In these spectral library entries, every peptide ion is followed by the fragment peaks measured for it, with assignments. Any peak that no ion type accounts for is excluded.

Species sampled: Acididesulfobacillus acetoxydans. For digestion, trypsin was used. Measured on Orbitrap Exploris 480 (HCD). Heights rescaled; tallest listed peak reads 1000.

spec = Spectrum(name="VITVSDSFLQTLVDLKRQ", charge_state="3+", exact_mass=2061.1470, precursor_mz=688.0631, peaks=[(120.081, 125, "immonium F"), (173.130, 346, "internal-TV-CO"), (185.166, 1000, "a(2)"), (201.125, 236, "internal-TV"), (213.161, 522, "b(2)"), (215.140, 101, "internal-IT"), (296.200, 144, "b(3)-H2O"), (314.210, 151, "b(3)"), (343.203, 61, "internal-LQT"), (659.388, 197, "y(5)"), (724.415, 194, "y(12) 2+"), (758.452, 228, "y(6)"), (781.941, 96, "y(13) 2+"), (816.456, 93, "y(14)-H2O 2+"), (816.941, 112, "y(14)-NH3 2+"), (825.454, 499, "y(14) 2+"), (871.535, 126, "y(7)"), (874.988, 281, "y(15) 2+"), (880.513, 125, "b(16) 2+"), (925.506, 663, "y(16) 2+"), (972.591, 254, "y(8)"), (1100.641, 321, "y(9)"), (1213.739, 187, "y(10)")])
Reliability: 99%

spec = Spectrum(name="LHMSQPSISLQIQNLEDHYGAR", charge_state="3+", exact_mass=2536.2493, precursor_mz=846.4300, peaks=[(101.072, 235, "immonium Q"), (110.072, 256, "immonium H"), (175.121, 151, "y(1)"), (216.100, 117, "internal-SQ"), (223.157, 211, "a(2)"), (228.136, 123, "internal-NL"), (251.152, 1000, "b(2)"), (303.179, 113, "y(3)"), (382.194, 442, "b(3)"), (466.247, 137, "y(4)"), (579.271, 156, "b(5)-H2O"), (597.289, 347, "b(5)"), (603.311, 315, "y(5)"), (778.891, 128, "y(13) 2+"), (808.732, 205, "y(21) 3+"), (822.418, 154, "y(14) 2+"), (894.472, 131, "b(8)"), (960.476, 191, "y(8)"), (962.486, 249, "y(17)-NH3 2+"), (970.993, 499, "y(17) 2+"), (1074.510, 268, "y(9)"), (1144.068, 177, "y(20) 2+"), (1144.573, 408, "y(20) 2+ isotope"), (1185.545, 146, "y(10)-NH3"), (1202.572, 529, "y(10)"), (1315.655, 303, "y(11)"), (1335.735, 133, "b(12)")])
Reliability: 99%

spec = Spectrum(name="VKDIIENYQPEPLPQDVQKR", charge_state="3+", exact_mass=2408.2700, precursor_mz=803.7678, peaks=[(101.071, 105, "immonium Q"), (136.076, 167, "immonium Y"), (175.120, 103, "y(1)"), (199.108, 109, "internal-PE-CO"), (211.145, 79, "b(2)-NH3"), (226.120, 55, "internal-QP"), (227.103, 199, "internal-PE"), (228.171, 76, "b(2)"), (292.130, 41, "internal-YQ"), (324.156, 117, "internal-PEP"), (343.199, 100, "b(3)"), (435.746, 722, "y(7) 2+"), (456.281, 80, "b(4)"), (488.267, 51, "b(8) 2+"), (530.340, 94, "y(4)"), (535.219, 53, "internal-ENYQ"), (540.814, 250, "y(9) 2+"), (569.368, 120, "b(5)"), (645.372, 74, "y(5)"), (653.864, 228, "y(11) 2+"), (698.404, 67, "b(6)"), (708.879, 68, "y(12)-H2O 2+"), (709.379, 111, "y(12)-NH3 2+"), (773.412, 98, "y(6)"), (812.445, 108, "b(7)"), (856.442, 58, "y(14) 2+"), (870.485, 1000, "y(7)"), (920.965, 89, "y(15) 2+"), (975.513, 119, "b(8)"), (977.505, 115, "y(16) 2+"), (983.560, 65, "y(8)"), (1080.621, 718, "y(9)"), (1091.579, 136, "y(18) 2+"), (1103.581, 324, "b(9)"), (1209.666, 43, "y(10)"), (1289.705, 53, "y(11)-NH3"), (1306.729, 399, "y(11)"), (1329.665, 102, "b(11)")])
Reliability: 99%

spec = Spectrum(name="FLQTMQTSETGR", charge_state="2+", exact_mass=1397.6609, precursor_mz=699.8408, peaks=[(101.071, 390, "immonium Q"), (104.053, 96, "immonium M"), (120.081, 377, "immonium F"), (175.120, 188, "y(1)"), (212.104, 134, "internal-QT-H2O"), (230.116, 120, "internal-QT"), (233.166, 582, "a(2)"), (242.152, 74, "internal-LQ"), (261.161, 260, "b(2)"), (333.192, 136, "y(3)"), (389.225, 143, "b(3)"), (472.260, 107, "b(4)-H2O"), (490.273, 75, "b(4)"), (549.266, 263, "y(5)"), (560.759, 414, "y(10)-H2O 2+"), (650.313, 503, "y(6)"), (760.367, 83, "y(7)-H2O"), (761.344, 139, "y(7)-NH3"), (778.373, 625, "y(7)"), (909.414, 592, "y(8)"), (992.445, 92, "y(9)-H2O"), (1010.462, 1000, "y(9)"), (1120.508, 117, "y(10)-H2O"), (1121.496, 212, "y(10)-NH3"), (1138.522, 552, "y(10)")])
Reliability: 99%

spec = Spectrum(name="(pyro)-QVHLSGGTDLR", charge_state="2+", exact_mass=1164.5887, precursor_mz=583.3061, peaks=[(110.072, 569, "immonium H"), (175.120, 246, "y(1)"), (183.110, 42, "a(2)"), (288.205, 1000, "y(2)"), (320.173, 255, "a(3)"), (338.183, 206, "internal-HLS"), (348.169, 601, "b(3)"), (433.257, 101, "a(4)"), (461.250, 169, "b(4)"), (478.251, 125, "y(9) 2+"), (548.283, 115, "b(5)"), (574.293, 168, "precursor-H2O 2+"), (618.323, 208, "y(6)"), (705.358, 572, "y(7)"), (818.442, 358, "y(8)"), (878.410, 280, "b(9)"), (991.490, 55, "b(10)")])
Reliability: 99%